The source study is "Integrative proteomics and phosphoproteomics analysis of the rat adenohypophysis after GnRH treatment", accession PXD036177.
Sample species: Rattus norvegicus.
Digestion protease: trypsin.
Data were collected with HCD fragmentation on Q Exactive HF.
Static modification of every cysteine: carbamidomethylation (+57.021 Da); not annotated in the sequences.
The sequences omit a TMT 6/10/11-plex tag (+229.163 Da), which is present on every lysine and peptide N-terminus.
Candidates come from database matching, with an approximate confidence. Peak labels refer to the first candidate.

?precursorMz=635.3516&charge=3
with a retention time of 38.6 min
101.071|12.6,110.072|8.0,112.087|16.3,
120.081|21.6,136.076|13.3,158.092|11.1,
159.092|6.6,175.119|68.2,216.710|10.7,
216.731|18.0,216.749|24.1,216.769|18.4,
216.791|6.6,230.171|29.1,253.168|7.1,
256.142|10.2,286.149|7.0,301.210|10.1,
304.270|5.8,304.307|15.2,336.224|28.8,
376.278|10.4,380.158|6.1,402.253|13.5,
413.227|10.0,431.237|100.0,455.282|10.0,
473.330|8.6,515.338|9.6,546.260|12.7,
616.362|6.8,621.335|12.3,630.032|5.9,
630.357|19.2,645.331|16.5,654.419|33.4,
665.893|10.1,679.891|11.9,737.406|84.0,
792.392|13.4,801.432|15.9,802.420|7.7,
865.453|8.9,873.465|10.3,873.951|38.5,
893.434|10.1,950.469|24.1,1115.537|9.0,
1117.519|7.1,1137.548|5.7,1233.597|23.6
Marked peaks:
m/z 431.237: y(3)
m/z 737.406: b(11)++
m/z 175.119: y(1)
m/z 654.419: b(4)-NH3
m/z 230.171: whole tag
m/z 336.224: b(4)++
m/z 950.469: y(8)
m/z 1233.597: y(10)
m/z 120.081: immonium F
m/z 630.357: b(9)++
m/z 645.331: y(5)
m/z 112.087: immonium R-NH3
m/z 801.432: b(12)++
m/z 402.253: b(2)
m/z 792.392: y(6)
m/z 546.260: y(4)
m/z 101.071: immonium Q
m/z 679.891: b(10)++
m/z 158.092: y(1)-NH3
m/z 893.434: y(7)
m/z 301.210: b(1)
m/z 413.227: y(3)-H2O
m/z 515.338: b(3)
m/z 865.453: b(13)++
m/z 802.420: y(13)++
m/z 286.149: y(2)-NH3
m/z 159.092: immonium W
Putative IDs:
1. ATIRPWGTFVDQQR | high, 99%
Theoretical neutral mass: 1903.0267 Da | Explained intensity: 69% | Bond coverage: 12 of 13 | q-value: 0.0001 | Taxon: Rattus norvegicus | Precursor neutral mass: 1903.033 Da | Residues whose order the peaks leave open: P5-W6